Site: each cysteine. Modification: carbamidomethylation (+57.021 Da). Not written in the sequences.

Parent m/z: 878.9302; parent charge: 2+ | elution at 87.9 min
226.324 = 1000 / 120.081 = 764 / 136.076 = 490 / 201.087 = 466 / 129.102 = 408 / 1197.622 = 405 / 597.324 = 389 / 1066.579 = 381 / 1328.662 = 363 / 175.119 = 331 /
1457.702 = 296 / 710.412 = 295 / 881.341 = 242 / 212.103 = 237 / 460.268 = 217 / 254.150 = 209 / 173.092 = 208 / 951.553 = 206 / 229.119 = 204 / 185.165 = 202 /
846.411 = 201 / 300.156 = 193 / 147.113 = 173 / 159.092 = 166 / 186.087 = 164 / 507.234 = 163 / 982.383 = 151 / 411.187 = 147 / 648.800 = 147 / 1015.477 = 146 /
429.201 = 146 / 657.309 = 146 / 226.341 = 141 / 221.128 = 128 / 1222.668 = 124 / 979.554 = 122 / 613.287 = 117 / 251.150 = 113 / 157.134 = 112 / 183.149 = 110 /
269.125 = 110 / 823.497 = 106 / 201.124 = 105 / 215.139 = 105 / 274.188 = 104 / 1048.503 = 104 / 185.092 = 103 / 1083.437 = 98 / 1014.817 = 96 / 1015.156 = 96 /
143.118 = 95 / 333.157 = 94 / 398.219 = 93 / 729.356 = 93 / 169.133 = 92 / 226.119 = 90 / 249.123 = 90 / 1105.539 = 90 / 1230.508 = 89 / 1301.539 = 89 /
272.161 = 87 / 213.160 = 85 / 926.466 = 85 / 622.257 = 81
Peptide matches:
1. EAVEMMDQIIHWVR 99%
Modifications: none | Elemental formula: C77H121N21O22S2 | Monoisotopic mass: 1755.8436 Da | Mass error: +1.3 ppm | Cleavages seen: 12 of 13 | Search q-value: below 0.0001 | From protein: N-acylglucosamine 2-epimerase (Renbp, P51607) | Protein's organism: Rattus norvegicus | Residues the ladder does not order: E1-A2
Fragment ions: 201.087 (b2), 1197.622 (y9), 597.324 (y4), 1066.579 (y8), 1328.662 (y10), 175.119 (y1), 1457.702 (y11), 710.412 (y5), 460.268 (y3), 173.092 (a2), 951.553 (y7), 300.156 (b3), 159.092 (immonium W), 411.187 (b4-H2O), 429.201 (b4), 823.497 (y6), 274.188 (y2), 729.356 (y11²⁺), 272.161 (a3)

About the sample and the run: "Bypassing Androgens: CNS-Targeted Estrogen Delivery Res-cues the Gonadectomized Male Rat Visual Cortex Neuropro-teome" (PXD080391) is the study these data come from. Species: Rattus norvegicus. The sample: strain: Brown Norway; material: visual cortex; treatment: orchiectomy. Enzyme used for proteolysis: trypsin. Data were collected on Orbitrap Exploris 480.